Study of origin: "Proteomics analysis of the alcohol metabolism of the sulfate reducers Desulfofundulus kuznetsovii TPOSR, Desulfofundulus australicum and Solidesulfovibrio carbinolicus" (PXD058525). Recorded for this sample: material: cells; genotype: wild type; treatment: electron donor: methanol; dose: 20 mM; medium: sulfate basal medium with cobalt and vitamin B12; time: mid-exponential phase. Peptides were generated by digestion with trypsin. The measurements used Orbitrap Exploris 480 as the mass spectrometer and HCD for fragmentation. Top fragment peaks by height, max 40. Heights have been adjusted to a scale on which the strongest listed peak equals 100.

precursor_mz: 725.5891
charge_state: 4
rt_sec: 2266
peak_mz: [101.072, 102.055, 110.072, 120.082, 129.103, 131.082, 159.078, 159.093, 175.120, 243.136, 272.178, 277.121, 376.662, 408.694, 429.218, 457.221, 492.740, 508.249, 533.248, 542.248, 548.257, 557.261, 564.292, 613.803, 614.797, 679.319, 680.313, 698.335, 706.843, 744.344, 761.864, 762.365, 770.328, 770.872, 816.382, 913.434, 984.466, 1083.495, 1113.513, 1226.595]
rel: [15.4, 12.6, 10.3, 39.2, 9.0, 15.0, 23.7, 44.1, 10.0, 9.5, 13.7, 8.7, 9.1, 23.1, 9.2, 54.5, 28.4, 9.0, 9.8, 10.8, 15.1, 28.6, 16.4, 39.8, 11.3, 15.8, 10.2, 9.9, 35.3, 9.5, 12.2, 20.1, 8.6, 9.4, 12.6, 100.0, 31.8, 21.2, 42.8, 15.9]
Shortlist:
#1 TGTNQMHLAEFEQWIEAPHDNFQR, probability 0.99
Modified residues: none; Molecular formula: C127H183N37O40S; Intensity explained: 95%; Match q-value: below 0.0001
Identified fragments: 175.120 y1, 564.292 y4, 679.319 y5, 816.382 y6, 408.694 y6²⁺, 913.434 y7, 457.221 y7²⁺, 984.466 y8, 492.740 y8²⁺, 1113.513 y9, 557.261 y9²⁺, 1226.595 y10, 613.803 y10²⁺, 706.843 y11²⁺, 770.872 y12²⁺, 159.078 b2, 770.328 b7, 1083.495 b10, 542.248 b10²⁺, 680.313 b12²⁺, 744.344 b13²⁺, 548.257 y9-H2O²⁺, 698.335 y11-NH3²⁺, 761.864 y12-H2O²⁺, 762.365 y12-NH3²⁺, 376.662 b7-H2O²⁺, 533.248 b10-H2O²⁺, 131.082 a2, 243.136 IE internal, 277.121 EF internal, 429.218 WIE internal, 101.072 imm Q, 102.055 imm E, 110.072 imm H, 120.082 imm F, 159.093 imm W